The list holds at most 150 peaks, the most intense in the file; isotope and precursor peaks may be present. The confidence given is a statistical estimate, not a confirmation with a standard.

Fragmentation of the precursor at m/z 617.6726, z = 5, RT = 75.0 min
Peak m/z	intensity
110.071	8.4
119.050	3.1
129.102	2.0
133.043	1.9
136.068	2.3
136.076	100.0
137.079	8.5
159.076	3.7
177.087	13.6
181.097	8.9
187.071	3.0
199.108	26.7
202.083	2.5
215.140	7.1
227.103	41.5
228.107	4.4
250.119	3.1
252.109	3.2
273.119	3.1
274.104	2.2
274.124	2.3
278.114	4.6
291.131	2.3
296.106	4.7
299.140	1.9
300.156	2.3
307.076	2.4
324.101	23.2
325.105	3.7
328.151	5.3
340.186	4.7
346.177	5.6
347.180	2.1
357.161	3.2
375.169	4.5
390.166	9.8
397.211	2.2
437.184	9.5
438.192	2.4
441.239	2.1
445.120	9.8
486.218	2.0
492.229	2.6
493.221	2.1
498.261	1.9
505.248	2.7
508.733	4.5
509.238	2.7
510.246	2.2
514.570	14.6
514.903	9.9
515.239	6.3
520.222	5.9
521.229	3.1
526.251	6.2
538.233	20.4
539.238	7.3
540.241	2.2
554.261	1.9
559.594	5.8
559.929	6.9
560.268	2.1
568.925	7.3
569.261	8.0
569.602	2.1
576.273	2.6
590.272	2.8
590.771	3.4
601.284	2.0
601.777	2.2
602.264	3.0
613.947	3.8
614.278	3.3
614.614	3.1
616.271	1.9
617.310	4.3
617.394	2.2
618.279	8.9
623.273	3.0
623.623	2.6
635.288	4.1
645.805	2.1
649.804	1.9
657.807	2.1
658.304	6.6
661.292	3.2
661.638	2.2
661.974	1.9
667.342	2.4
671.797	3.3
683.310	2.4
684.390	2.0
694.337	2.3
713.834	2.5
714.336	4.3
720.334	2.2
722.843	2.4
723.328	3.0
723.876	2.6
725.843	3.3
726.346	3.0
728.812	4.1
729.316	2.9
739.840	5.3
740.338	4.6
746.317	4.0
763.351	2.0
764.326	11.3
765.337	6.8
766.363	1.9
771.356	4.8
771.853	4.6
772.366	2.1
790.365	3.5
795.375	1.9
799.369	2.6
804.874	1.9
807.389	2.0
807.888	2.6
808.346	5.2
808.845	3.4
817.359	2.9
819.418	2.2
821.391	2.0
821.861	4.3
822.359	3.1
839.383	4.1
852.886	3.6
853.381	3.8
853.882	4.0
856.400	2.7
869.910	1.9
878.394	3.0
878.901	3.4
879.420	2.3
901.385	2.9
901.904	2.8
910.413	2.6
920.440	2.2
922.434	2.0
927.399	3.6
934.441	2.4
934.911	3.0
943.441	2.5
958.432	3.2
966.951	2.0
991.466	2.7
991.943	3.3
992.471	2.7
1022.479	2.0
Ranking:
1) YC(+57.02)LTPEYPELGEPAHNHHAHNYYNSA 0.90
Mods: carbamidomethylation on C2
Molecular formula: C137H186N38O43S
Mass error: +0.3 ppm
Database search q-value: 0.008
Source protein: Calponin-1 (CNN1, P51911)
Residues: 272-297
Organism: Homo sapiens
Neutral mass: 3083.327 Da
Order taken from the database: Y1-C2, P8-Y23, S25-A26
What each peak is:
imm. H: 110.071
imm. C(cam): 133.043
imm. Y: 136.076
imm. Y 13C: 137.079
y2-H2O: 159.076
y2: 177.087
y3-H2O: 273.119
y3-NH3: 274.104
y3: 291.131
a2: 296.106
int ELG: 300.156
b2: 324.101
b2 13C: 325.105
int TPE: 328.151
int PEL: 340.186
int C(+57.02)LT-H2O: 357.161
int C(+57.02)LT: 375.169
int PEY: 390.166
int PELG: 397.211
b3: 437.184
b4-H2O: 520.222
b4-H2O 13C: 521.229
int PELGE: 526.251
b4: 538.233
b4 13C: 539.238
b4 13C2: 540.241
b5: 635.288
b6-H2O: 746.317
b6: 764.326
b6 13C: 765.337
y14-NH3++: 808.346
y14-NH3++ 13C: 808.845
y21+++: 817.359
y16-NH3++: 901.385
b7: 927.399

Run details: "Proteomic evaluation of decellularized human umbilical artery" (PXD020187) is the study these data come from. Organism(s): Homo sapiens. The sample: material: umbilical artery; treatment: native (not decellularized). Digestion protease: trypsin. Spectra were recorded on LTQ using HCD fragmentation.